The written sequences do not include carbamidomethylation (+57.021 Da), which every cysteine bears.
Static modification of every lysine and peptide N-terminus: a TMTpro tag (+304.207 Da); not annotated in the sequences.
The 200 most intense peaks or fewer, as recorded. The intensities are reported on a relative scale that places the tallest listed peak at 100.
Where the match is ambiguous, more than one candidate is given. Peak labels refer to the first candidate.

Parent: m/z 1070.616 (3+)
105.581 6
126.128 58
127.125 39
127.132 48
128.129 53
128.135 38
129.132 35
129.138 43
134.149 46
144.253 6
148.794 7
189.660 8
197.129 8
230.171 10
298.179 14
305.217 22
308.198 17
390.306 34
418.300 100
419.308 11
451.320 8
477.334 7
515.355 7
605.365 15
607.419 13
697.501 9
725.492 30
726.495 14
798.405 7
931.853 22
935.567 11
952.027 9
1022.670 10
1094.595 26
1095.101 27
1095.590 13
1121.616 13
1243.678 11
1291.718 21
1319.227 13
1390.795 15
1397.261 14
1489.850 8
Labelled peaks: y1 (451.320) | y2 (607.419) | y6 (935.567) | y8 (1121.616) | y10 (1291.718) | y11 (1390.795) | y12 (1489.850) | y17(2+) (952.027) | y20(2+) (1094.595) | b1 (418.300) | b2 (515.355) | b4 (725.492) | b7 (1022.670) | a1 (390.306) | internal-PV (197.129) | internal-PPL (308.198) | internal-PPLPVT (605.365) | cleaved tag (305.217) | tag reporter (126.128) | tag reporter (127.125) | tag reporter (127.132) | tag reporter (128.129) | tag reporter (128.135) | tag reporter (129.132) | tag reporter (129.138) | tag reporter (134.149) | b1 M+1 (419.308) | b4 M+1 (726.495) | y20(2+) M+1 (1095.101)
Putative IDs:
1. LPPLPVTPGMEGAGVVVAVGEGVGDRK	90%
Formula: C131[13C]14H243N33[15N]4O41S | Intensity explained: 84% | Cleavages seen: 12 of 26 | Source protein: Synaptic vesicle membrane protein VAT-1 homolog (Vat1, Q62465) | Protein positions: 116-142 | Species: Mus musculus | Neutral mass: 3208.826 Da | Order taken from the database: P3-L4, P5-T7, P8-M10, E11-V15, A18-V19, G20-E21, G22-D25

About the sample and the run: Sample species: Mus musculus. Experimental condition: material: medial prefrontal cortex. Proteolysis: trypsin. For these measurements the instrument was Orbitrap Fusion Lumos.